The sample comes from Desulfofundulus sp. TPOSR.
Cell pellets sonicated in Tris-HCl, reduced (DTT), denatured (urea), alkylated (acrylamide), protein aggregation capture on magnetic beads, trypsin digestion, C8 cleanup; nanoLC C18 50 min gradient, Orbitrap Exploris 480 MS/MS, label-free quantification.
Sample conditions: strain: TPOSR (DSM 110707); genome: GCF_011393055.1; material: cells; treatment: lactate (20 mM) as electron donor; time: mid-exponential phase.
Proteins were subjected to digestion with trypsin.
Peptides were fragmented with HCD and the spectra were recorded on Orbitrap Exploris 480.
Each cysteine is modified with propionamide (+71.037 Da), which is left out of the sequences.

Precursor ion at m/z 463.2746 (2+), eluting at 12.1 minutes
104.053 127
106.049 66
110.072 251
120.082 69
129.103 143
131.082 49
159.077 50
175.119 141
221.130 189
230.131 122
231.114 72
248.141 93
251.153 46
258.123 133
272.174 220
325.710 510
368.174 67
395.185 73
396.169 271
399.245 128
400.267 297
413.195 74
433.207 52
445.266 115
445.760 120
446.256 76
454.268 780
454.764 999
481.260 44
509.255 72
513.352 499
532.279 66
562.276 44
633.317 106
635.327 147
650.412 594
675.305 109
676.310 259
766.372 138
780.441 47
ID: QFHLKPR
Confidence: 99%
Modified residues: none
Formula: C43H68N14O9
Calculated mass: 924.5294 Da
Precursor error: +5.7 ppm
Intensity explained: 70%
Bonds covered: 6 of 6
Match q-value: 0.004
Observed mass: 924.535 Da
Specificity: one end was not made by the enzyme
Marked peaks: 110.07 -> imm. H, 120.08 -> imm. F, 175.12 -> y1, 248.14 -> a2, 251.15 -> internal HL, 258.12 -> b2-H2O, 272.17 -> y2, 325.71 -> y5 2+, 395.19 -> b3-H2O, 396.17 -> b3-NH3, 399.25 -> y6 2+, 400.27 -> y3, 413.20 -> b3, 454.27 -> prec-H2O 2+, 454.76 -> prec-NH3 2+, 509.26 -> b4-NH3, 513.35 -> y4, 650.41 -> y5